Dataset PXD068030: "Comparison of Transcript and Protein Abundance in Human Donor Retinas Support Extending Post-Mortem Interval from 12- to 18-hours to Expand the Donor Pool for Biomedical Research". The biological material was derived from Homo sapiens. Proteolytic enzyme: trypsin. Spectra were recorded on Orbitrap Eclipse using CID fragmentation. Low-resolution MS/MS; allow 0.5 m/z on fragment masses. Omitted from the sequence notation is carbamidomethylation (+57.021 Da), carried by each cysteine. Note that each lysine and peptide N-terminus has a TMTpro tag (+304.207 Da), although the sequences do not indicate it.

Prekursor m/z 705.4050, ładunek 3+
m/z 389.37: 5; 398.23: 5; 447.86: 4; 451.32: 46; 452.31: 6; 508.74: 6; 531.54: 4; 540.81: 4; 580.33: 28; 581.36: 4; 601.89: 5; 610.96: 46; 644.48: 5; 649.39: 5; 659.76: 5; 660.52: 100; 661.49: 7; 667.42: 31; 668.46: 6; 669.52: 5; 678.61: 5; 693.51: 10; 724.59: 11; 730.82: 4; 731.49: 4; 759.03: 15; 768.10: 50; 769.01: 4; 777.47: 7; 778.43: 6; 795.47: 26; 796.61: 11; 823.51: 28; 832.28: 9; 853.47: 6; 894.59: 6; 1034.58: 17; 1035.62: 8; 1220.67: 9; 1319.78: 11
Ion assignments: 398.23 (y4^2+); 447.86 (y5^2+); 451.32 (y1); 452.31 (y1 isotope); 508.74 (b7-18^2+); 540.81 (y6^2+); 580.33 (y2); 581.36 (y2 isotope); 601.89 (b8-18^2+); 610.96 (b8^2+); 644.48 (b3); 660.52 (b9^2+); 667.42 (y3); 668.46 (y3 isotope); 724.59 (b10^2+); 731.49 (b4); 759.03 (b11-18^2+); 768.10 (b11^2+); 777.47 (y4-18); 795.47 (y4); 796.61 (y4 isotope); 823.51 (b12-18^2+); 832.28 (b12^2+); 894.59 (y5); 1034.58 (b7); 1035.62 (b7 isotope); 1220.67 (b8); 1319.78 (b9)
Call: LLLSSSEWVQSEK (firm)
Elemental formula: C83[13C]14H158N18[15N]4O29
Calculated monoisotopic mass: 2113.1916 Da
Intensity explained: 89%
Backbone bonds with an ion: 8 of 12
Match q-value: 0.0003
Neutral mass: 2113.193 Da
Residues whose order the peaks leave open: L1-L3, S5-E7